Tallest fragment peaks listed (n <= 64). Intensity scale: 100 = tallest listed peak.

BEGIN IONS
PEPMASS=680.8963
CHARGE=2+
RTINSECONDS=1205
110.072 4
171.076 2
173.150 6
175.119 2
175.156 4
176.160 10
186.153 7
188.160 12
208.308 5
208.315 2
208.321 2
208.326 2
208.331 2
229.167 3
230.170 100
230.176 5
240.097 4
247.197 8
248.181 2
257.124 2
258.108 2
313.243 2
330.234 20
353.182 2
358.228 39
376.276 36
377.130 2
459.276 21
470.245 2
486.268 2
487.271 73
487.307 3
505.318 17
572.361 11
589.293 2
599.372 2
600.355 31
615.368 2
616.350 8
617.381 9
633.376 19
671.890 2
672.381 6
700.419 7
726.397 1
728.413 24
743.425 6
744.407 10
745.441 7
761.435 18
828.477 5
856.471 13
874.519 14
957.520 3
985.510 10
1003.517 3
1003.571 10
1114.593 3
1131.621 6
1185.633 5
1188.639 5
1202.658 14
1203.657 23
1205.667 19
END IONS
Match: (+229.16)-QEIQQEK(+229.16)
Confidence: 60%
Alternative assignments: (+229.16)-QELQQEK(+229.16) [35%]
These differ only by I and L, which have the same mass.
Observed mass: 1359.778 Da
Explained peaks under the best match: {"y1": 376.276, "y2": 505.318, "y3": 633.376, "y4": 761.435, "y5": 874.519, "b1": 358.228, "b2": 487.271, "b3": 600.355, "b4": 728.413, "b5": 856.471, "b6": 985.510, "y2-H2O": 487.307, "y3-H2O": 615.368, "y3-NH3": 616.350, "y4-H2O": 743.425, "y4-NH3": 744.407, "b2-NH3": 470.245, "a1": 330.234, "a2": 459.276, "a3": 572.361, "a4": 700.419, "a5": 828.477, "a6": 957.520, "precursor-H2O(2+)": 671.890, "precursor-NH3(2+)": 672.381, "internal QE-H2O": 240.097, "internal QQ": 257.124, "internal QE": 258.108, "whole tag": 230.170}

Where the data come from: The sample comes from Homo sapiens. Sample details: run type: fraction series; material: cells; fraction: 2. Proteins were proteolysed with trypsin. Acquired on Q Exactive HF with HCD.